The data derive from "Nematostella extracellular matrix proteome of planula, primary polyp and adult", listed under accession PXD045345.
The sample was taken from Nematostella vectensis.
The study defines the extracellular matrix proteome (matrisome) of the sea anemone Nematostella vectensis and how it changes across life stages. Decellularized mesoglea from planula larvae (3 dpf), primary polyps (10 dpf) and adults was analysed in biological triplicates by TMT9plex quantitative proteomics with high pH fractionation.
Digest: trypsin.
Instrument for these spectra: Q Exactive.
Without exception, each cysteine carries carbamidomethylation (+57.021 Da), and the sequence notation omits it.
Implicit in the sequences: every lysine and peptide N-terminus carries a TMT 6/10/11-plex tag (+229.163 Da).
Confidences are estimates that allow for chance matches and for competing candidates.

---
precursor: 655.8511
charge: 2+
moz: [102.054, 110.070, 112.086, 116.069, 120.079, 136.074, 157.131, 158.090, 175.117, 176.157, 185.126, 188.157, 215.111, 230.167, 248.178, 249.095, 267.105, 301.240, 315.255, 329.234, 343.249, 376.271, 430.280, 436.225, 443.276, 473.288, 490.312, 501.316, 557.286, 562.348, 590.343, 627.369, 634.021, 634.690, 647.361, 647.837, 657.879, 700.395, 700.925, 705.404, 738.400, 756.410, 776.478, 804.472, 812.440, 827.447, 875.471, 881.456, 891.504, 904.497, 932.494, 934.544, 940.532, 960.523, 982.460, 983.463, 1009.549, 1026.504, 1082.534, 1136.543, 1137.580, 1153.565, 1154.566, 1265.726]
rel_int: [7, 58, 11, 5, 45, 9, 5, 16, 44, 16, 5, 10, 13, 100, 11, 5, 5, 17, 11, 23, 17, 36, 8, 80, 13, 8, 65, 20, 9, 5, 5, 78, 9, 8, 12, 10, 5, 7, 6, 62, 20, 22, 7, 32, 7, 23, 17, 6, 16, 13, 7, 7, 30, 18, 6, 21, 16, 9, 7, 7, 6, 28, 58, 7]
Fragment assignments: 175.117 -> y1; 436.225 -> y4; 982.460 -> y9; 329.234 -> b1; 443.276 -> b2; 590.343 -> b3; 647.361 -> b4; 875.471 -> b6; 932.494 -> b7; 158.090 -> y1-NH3; 215.111 -> y2-NH3; 301.240 -> a1; 562.348 -> a3; 904.497 -> a7; 112.086 -> Imm-R-NH3; 120.079 -> Imm-F; 230.167 -> whole tag
Rank 1: VNFGIN(+0.98)GFGR (confidence 0.99)
PTMs: deamidation on N6
Formula: C57[13C]4H92N15[15N]O16
Monoisotopic mass: 1309.6982 Da
Precursor mass error: -8.0 ppm
Bonds covered: 7 of 9
Organism: Nematostella vectensis
Precursor neutral mass: 1309.688 Da
Residues whose order the peaks leave open: I5-N6, F8-G9